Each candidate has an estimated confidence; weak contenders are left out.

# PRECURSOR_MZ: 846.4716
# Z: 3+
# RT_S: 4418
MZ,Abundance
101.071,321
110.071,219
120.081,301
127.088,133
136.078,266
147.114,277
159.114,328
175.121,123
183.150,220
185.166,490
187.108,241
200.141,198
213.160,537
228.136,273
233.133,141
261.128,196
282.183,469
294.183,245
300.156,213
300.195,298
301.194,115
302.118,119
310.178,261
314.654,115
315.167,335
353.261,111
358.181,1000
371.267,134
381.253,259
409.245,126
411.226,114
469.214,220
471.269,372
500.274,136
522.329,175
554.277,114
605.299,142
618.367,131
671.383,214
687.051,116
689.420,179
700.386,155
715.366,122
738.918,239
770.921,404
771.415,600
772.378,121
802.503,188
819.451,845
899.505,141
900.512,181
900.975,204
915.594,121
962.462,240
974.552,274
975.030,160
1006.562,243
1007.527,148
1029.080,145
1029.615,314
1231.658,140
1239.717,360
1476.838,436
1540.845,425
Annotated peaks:
147.114,y1
310.178,y2
409.245,y3
522.329,y4
1239.717,y10
1540.845,y13
770.921,y13(2+)
900.975,y15(2+)
213.160,b2
300.195,b3
1476.838,y13-CH4SO
738.918,y13-CH4SO(2+)
282.183,b3-H2O
381.253,b4-H2O
185.166,a2
302.118,int. PGM[Oxidation]
315.167,int. SVQ
358.181,int. PIM[Oxidation]
471.269,int. PIM[Oxidation]I
101.071,immonium Q
110.071,immonium H
136.078,immonium Y
Sequence: LVSVQPIM[Oxidation]IPGM[Oxidation]PLEHLQLVYK
Chance of being right: 0.90
Other contenders: nothing close
Precursor mass error: +5.2 ppm
Share of listed intensity explained: 47%
Cleavages seen: 9 of 21
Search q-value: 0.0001
Taxon: Saccharomyces cerevisiae
Precursor neutral mass: 2536.393 Da
Residues the ladder does not order: L1-V2, V4-I7, M8-I9, P10-M12, P13-Q18

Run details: Sample from Saccharomyces cerevisiae. Sample conditions: material: mitochondria; genotype: wild type; method: Orbitrap Exploris 480, DDA positive mode. Proteins were proteolysed with trypsin. Ion dissociation was performed by HCD.